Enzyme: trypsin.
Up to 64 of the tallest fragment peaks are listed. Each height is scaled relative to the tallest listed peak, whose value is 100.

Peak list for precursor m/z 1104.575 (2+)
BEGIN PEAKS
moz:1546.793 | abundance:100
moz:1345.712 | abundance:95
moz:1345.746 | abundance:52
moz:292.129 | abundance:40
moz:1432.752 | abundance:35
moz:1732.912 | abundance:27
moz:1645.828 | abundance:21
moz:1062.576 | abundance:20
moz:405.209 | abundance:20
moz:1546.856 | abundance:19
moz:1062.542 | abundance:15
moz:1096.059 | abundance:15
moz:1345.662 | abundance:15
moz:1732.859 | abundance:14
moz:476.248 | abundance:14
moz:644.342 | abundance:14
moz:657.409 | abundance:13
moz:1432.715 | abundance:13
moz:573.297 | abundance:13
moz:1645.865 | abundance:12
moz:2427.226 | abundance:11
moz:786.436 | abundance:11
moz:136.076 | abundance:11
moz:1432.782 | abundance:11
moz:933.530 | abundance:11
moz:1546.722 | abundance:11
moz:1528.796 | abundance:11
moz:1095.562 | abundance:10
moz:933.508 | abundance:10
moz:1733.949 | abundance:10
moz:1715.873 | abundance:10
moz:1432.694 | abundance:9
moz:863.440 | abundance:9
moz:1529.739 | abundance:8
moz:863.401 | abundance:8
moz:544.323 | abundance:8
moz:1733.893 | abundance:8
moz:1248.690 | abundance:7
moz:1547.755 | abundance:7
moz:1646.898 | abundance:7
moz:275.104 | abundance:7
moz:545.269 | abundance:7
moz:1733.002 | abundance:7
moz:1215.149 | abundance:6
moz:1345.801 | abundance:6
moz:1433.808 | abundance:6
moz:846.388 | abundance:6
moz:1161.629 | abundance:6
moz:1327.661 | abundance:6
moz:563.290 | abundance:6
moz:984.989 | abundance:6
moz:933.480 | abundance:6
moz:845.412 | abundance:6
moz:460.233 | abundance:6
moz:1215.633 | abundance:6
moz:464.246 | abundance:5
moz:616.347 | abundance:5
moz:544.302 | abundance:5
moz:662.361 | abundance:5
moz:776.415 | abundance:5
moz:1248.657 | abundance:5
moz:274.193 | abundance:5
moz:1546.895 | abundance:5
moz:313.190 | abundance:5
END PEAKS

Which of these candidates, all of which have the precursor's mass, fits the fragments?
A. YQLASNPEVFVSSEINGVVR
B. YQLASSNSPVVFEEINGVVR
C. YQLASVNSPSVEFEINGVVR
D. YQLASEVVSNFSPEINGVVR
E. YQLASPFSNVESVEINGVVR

The answer is C.

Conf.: strong
Assignments:
* 274.193 = y2
* 544.323 = y5
* 657.409 = y6
* 786.436 = y7
* 933.508 = y8
* 1062.542 = y9
* 1161.629 = y10
* 1248.657 = y11
* 1345.712 = y12
* 1432.752 = y13
* 1546.793 = y14
* 1645.865 = y15
* 1732.912 = y16
* 292.129 = b2
* 405.209 = b3
* 476.248 = b4
* 563.290 = b5
* 662.361 = b6
* 863.440 = b8
* 1528.796 = y14-H2O
* 1529.739 = y14-NH3
* 1715.873 = y16-NH3
* 275.104 = b2-NH3
* 545.269 = b5-H2O
* 644.342 = b6-H2O
* 845.412 = b8-H2O
* 846.388 = b8-NH3
* 1095.562 = precursor-H2O^2+
* 1096.059 = precursor-NH3^2+
* 313.190 = internal-QLA
* 136.076 = immonium Y